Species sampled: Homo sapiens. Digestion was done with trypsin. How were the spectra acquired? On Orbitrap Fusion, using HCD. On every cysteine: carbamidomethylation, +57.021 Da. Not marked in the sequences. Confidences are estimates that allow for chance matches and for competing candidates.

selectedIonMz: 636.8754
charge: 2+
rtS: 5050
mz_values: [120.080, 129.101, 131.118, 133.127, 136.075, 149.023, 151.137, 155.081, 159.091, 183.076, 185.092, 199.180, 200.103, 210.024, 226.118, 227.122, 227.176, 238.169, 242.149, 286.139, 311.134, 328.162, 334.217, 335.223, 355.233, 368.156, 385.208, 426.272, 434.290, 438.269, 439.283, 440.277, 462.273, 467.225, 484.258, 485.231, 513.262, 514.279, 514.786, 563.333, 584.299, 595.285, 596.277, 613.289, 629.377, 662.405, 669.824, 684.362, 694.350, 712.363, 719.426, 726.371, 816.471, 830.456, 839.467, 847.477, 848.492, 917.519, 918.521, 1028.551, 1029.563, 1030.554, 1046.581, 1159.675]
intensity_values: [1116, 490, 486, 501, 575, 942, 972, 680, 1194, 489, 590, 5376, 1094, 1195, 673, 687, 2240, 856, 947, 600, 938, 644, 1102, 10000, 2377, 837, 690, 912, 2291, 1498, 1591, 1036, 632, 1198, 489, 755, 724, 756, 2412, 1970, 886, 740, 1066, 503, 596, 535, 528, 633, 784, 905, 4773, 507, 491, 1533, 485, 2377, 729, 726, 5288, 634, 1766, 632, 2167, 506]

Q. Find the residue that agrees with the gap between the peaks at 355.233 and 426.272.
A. Between the peaks lies a gap of 71.039, matching alanine (A), for which the residue mass is 71.037.

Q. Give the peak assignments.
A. 151.137 (y1+) | 238.169 (y2+) | 335.223 (y3+) | 434.290 (y4+) | 563.333 (y5+) | 662.405 (y6+) | 719.426 (y7+) | 847.477 (y8+) | 918.521 (y9+) | 1046.581 (y10+) | 1159.675 (y11+) | 227.176 (b2+) | 355.233 (b3+) | 426.272 (b4+) | 839.467 (b8+) | 133.127 (y1-H2O+) | 830.456 (y8-NH3+) | 1028.551 (y10-H2O+) | 1029.563 (y10-NH3+) | 514.786 (y10-H2O++) | 199.180 (a2+) | 185.092 (int(PS)) | 200.103 (int(QA)) | 242.149 (int(LQ)) | 286.139 (int(GVE)) | 328.162 (int(QAQ)) | 385.208 (int(GVEV))

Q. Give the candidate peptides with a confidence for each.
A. LLQAQGVEVPSK[+4.0251]
Certainty: 99%